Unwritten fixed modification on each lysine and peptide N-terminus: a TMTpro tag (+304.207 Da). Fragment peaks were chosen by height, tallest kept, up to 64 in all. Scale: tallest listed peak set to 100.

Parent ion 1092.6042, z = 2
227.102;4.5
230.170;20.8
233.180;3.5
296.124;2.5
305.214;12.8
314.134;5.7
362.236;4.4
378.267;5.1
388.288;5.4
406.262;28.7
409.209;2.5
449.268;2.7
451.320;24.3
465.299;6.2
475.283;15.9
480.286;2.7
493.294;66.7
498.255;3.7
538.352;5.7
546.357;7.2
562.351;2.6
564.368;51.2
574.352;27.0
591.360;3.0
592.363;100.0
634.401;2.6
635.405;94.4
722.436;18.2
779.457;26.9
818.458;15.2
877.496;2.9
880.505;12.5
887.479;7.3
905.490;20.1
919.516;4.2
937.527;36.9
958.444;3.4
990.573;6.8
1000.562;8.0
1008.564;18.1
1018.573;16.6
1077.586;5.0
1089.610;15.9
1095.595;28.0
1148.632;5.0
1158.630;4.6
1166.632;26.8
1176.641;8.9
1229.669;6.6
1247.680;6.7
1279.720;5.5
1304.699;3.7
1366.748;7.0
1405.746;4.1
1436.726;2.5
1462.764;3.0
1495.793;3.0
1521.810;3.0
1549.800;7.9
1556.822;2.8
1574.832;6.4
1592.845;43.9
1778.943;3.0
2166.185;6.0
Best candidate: TSVPESIASAGTGSPSK (confidence 99%)
PTMs: only the fixed ones; Formula: C81[13C]14H160N20[15N]4O33; Monoisotopic mass: 2183.1931 Da; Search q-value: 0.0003; Residues whose order the peaks leave open: none
Peak assignments:
227.102;4.5 (internal PE)
230.170;20.8 (none)
233.180;3.5 (none)
296.124;2.5 (internal PES-H2O)
305.214;12.8 (tag ion)
314.134;5.7 (internal PES)
362.236;4.4 (none)
378.267;5.1 (a1+)
388.288;5.4 (none)
406.262;28.7 (b1+)
409.209;2.5 (none)
449.268;2.7 (none)
451.320;24.3 (y1+)
465.299;6.2 (a2+)
475.283;15.9 (b2-H2O+)
480.286;2.7 (none)
493.294;66.7 (b2+)
498.255;3.7 (internal PESIA)
538.352;5.7 (y2+)
546.357;7.2 (none)
562.351;2.6 (none)
564.368;51.2 (a3+)
574.352;27.0 (b3-H2O+)
591.360;3.0 (none)
592.363;100.0 (b3+)
634.401;2.6 (none)
635.405;94.4 (y3+)
722.436;18.2 (y4+)
779.457;26.9 (y5+)
818.458;15.2 (b5+)
877.496;2.9 (a6+)
880.505;12.5 (y6+)
887.479;7.3 (b6-H2O+)
905.490;20.1 (b6+)
919.516;4.2 (y7-H2O+)
937.527;36.9 (y7+)
958.444;3.4 (none)
990.573;6.8 (a7+)
1000.562;8.0 (b7-H2O+)
1008.564;18.1 (y8+)
1018.573;16.6 (b7+)
1077.586;5.0 (y9-H2O+)
1089.610;15.9 (b8+)
1095.595;28.0 (y9+)
1148.632;5.0 (y10-H2O+)
1158.630;4.6 (b9-H2O+)
1166.632;26.8 (y10+)
1176.641;8.9 (b9+)
1229.669;6.6 (b10-H2O+)
1247.680;6.7 (b10+)
1279.720;5.5 (y11+)
1304.699;3.7 (b11+)
1366.748;7.0 (y12+)
1405.746;4.1 (b12+)
1436.726;2.5 (none)
1462.764;3.0 (b13+)
1495.793;3.0 (y13+)
1521.810;3.0 (a14+)
1549.800;7.9 (b14+)
1556.822;2.8 (none)
1574.832;6.4 (y14-H2O+)
1592.845;43.9 (y14+)
1778.943;3.0 (y16+)
2166.185;6.0 (none)

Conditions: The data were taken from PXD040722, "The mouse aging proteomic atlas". Species of origin: Mus musculus. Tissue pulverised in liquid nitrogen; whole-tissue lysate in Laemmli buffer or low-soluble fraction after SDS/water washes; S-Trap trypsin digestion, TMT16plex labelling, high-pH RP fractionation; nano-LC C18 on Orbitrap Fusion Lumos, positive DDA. Sample details: strain: C57BL/6J; genotype: wild type; mixed in run: ages 6, 15, 24 and 30 months. enzyme=trypsin. Measurements were performed with Orbitrap Fusion Lumos as the instrument.